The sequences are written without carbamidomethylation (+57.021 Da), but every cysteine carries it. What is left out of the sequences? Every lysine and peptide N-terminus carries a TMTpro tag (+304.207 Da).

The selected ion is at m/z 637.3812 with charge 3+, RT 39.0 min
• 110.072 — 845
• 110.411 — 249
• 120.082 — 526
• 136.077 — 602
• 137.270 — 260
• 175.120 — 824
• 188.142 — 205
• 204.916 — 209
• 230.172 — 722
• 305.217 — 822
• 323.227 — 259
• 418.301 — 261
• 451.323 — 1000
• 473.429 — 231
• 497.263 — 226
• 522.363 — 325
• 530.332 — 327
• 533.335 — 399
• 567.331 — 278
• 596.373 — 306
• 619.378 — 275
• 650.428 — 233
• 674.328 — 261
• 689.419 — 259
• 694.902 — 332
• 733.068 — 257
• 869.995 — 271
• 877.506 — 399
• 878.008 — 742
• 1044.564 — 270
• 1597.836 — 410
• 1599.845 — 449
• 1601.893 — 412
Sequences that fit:
1. LDRLEETVQAK - 0.99
Theoretical neutral mass: 1909.1130 Da
Precursor mass error: +4.6 ppm
Matched intensity: 27%
Bond coverage: 6 of 10
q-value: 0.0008
Protein's organism: Mus musculus
Measured neutral mass: 1909.122 Da
Order not shown by the fragments: L4-V8
Fragment matches: 451.323 [y1], 522.363 [y2], 650.428 [y3], 418.301 [b1], 533.335 [b2], 689.419 [b3], 694.902 [b9(2+)], 305.217 [cleaved tag]

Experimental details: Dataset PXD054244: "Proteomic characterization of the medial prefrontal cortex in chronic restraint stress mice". Organism(s): Mus musculus. Conditions of this sample: material: medial prefrontal cortex. The enzyme used for digestion was trypsin. Instrument = Orbitrap Fusion Lumos.